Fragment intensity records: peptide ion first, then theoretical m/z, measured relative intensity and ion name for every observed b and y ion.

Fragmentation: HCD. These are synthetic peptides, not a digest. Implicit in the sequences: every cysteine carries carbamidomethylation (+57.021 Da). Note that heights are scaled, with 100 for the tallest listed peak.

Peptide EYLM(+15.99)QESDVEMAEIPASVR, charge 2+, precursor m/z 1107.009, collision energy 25
(175.119) 4 (y1) | (293.113) 2 (b2) | (361.219) 2 (y3) | (529.309) 100 (y5) | (553.233) 4 (b4) | (642.393) 17 (y6) | (771.436) 11 (y7) | (810.334) 4 (b6) |
(842.473) 15 (y8) | (904.414) 2 (y16++) | (960.956) 3 (y17++) | (973.514) 13 (y9) | (1102.556) 19 (y10) | (1111.461) 10 (b9) | (1201.625) 8 (y11) | (1240.504) 6 (b10) |
(1316.651) 7 (y12) | (1403.683) 18 (y13) | (1442.581) 3 (b12) | (1532.726) 8 (y14) | (1571.624) 10 (b13) | (1660.785) 7 (y15) | (1684.708) 10 (b14)

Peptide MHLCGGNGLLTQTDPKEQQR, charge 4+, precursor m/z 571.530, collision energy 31
(175.119) 17 (y1) | (269.107) 19 (b2) | (344.690) 6 (y5++) | (382.191) 19 (b3) | (393.217) 96 (y6++) | (414.168) 20 (b8++) | (431.236) 7 (y3) | (501.254) 9 (y8++) |
(560.279) 25 (y4) | (562.292) 9 (y15+++) | (565.283) 31 (y9++) | (615.807) 100 (y10++) | (672.337) 84 (y18+++) | (672.349) 84 (y11++) | (688.374) 15 (y5) | (728.891) 10 (y12++) |
(757.402) 9 (y13++) | (785.426) 75 (y6) | (814.424) 9 (y14++) | (827.329) 61 (b8) | (900.453) 13 (y7) | (940.413) 17 (b9) | (1001.501) 24 (y8)

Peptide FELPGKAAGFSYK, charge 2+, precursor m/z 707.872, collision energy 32
(147.113) 7 (y1) | (277.118) 100 (b2) | (310.176) 6 (y2) | (372.190) 1 (y7++) | (390.202) 9 (b3) | (397.208) 5 (y3) | (436.237) 4 (y8++) | (464.748) 4 (y9++) |
(487.255) 1 (b4) | (513.274) 79 (y10++) | (544.277) 3 (y4) | (569.816) 28 (y11++) | (601.298) 8 (y5) | (634.338) 3 (y12++) | (672.335) 12 (y6) | (743.372) 21 (y7) |
(814.446) 1 (b8) | (871.467) 6 (y8) | (928.489) 18 (y9) | (1018.536) 1 (b10) | (1025.542) 89 (y10) | (1105.568) 2 (b11) | (1138.625) 8 (y11) | (1267.668) 1 (y12) |
(1268.631) 1 (b12)

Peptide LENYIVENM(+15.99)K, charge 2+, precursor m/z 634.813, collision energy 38
(147.113) 8 (y1) | (243.134) 100 (b2) | (294.148) 32 (y2) | (357.177) 61 (b3) | (408.191) 45 (y3) | (520.240) 16 (b4) | (537.234) 39 (y4) | (633.324) 1 (b5) |
(636.302) 66 (y5) | (749.386) 30 (y6) | (912.450) 7 (y7) | (1026.492) 6 (y8) | (1155.535) 2 (y9)

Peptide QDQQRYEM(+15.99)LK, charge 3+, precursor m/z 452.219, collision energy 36
(147.113) 100 (y1) | (244.093) 25 (b2) | (260.197) 35 (y2) | (372.151) 4 (b3) | (407.232) 13 (y3) | (428.223) 26 (y6++) | (492.253) 19 (y7++) | (536.275) 14 (y4) |
(556.282) 13 (y8++) | (613.795) 10 (y9++) | (699.338) 14 (y5) | (948.417) 8 (b7)

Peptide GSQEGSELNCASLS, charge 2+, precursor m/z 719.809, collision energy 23
(219.134) 89 (y2) | (306.166) 47 (y3) | (402.162) 59 (b4) | (459.183) 27 (b5) | (537.234) 31 (y5) | (546.215) 56 (b6) | (651.277) 79 (y6) | (675.258) 56 (b7) |
(764.361) 39 (y7) | (788.342) 57 (b8) | (893.403) 31 (y8) | (902.385) 35 (b9) | (1037.457) 50 (y10) | (1133.453) 37 (b11) | (1166.499) 26 (y11) | (1220.485) 100 (b12)

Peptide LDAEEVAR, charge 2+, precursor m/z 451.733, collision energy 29
(175.119) 8 (y1) | (229.118) 44 (b2) | (246.156) 7 (y2) | (300.155) 8 (b3) | (302.158) 1 (y5++) | (337.677) 2 (y6++) | (345.224) 14 (y3) | (395.190) 1 (y7++) |
(429.198) 3 (b4) | (474.267) 39 (y4) | (558.241) 1 (b5) | (603.310) 30 (y5) | (657.309) 1 (b6) | (674.347) 100 (y6) | (789.374) 74 (y7)

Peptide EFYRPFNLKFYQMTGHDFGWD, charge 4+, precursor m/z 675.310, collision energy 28
(134.045) 100 (y1) | (277.118) 6 (b2) | (320.124) 8 (y2) | (534.269) 2 (b8++) | (671.851) 7 (b10++) | (687.333) 7 (b16+++) | (725.675) 24 (b17+++) | (753.382) 15 (b11++) |
(753.686) 3 (y18+++) | (774.698) 8 (b18+++) | (793.705) 25 (b19+++) | (817.412) 2 (b12++) | (840.404) 11 (b6) | (934.369) 5 (y8) | (961.967) 3 (b15++) | (1030.496) 3 (b16++) |
(1067.531) 13 (b8) | (1190.054) 7 (b19++)

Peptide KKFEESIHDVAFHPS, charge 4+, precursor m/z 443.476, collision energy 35
(106.050) 3 (y1) | (129.102) 21 (b2++) | (203.103) 100 (y2) | (257.197) 3 (b2) | (267.158) 1 (b4++) | (333.847) 3 (b8+++) | (340.162) 11 (y3) | (372.189) 4 (b9+++) |
(375.195) 1 (b6++) | (404.266) 1 (b3) | (405.212) 3 (b10+++) | (431.737) 1 (b7++) | (455.214) 10 (y8++) | (487.230) 5 (y4) | (500.267) 5 (b8++) | (511.756) 2 (y9++) |
(533.308) 2 (b4) | (548.267) 1 (y14+++) | (555.272) 4 (y10++) | (557.780) 22 (b9++) | (558.267) 27 (y5) | (607.314) 7 (b10++) | (619.794) 1 (y11++) | (642.833) 9 (b11++) |
(657.336) 6 (y6) | (662.351) 2 (b5) | (716.367) 3 (b12++) | (749.383) 3 (b6) | (772.362) 5 (y7) | (862.467) 3 (b7) | (909.421) 1 (y8)

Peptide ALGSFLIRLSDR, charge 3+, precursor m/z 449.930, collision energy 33
(175.119) 10 (y1) | (185.128) 5 (b2) | (242.150) 1 (b3) | (290.146) 1 (y2) | (323.685) 1 (y5++) | (329.182) 1 (b4) | (377.178) 1 (y3) | (380.227) 1 (y6++) |
(436.769) 2 (y7++) | (490.262) 2 (y4) | (510.303) 4 (y8++) | (553.819) 6 (y9++) | (582.330) 100 (y10++) | (638.872) 8 (y11++) | (872.531) 1 (y7)

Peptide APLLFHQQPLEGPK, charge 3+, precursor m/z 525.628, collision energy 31
(147.113) 1 (y1) | (169.097) 21 (b2) | (244.166) 5 (y2) | (282.181) 7 (b3) | (301.187) 20 (y3) | (320.687) 6 (y6++) | (395.265) 2 (b4) | (404.229) 1 (b7++) |
(430.230) 6 (y4) | (448.745) 3 (y8++) | (468.259) 2 (b8++) | (517.275) 44 (y9++) | (543.314) 3 (y5) | (590.809) 40 (y10++) | (640.366) 49 (y6) | (647.351) 67 (y11++) |
(679.393) 2 (b6) | (703.893) 100 (y12++) | (752.420) 35 (y13++) | (768.425) 14 (y7) | (807.451) 1 (b7) | (896.484) 21 (y8) | (935.510) 2 (b8) | (1033.542) 8 (y9) |
(1180.611) 4 (y10) | (1293.695) 1 (y11)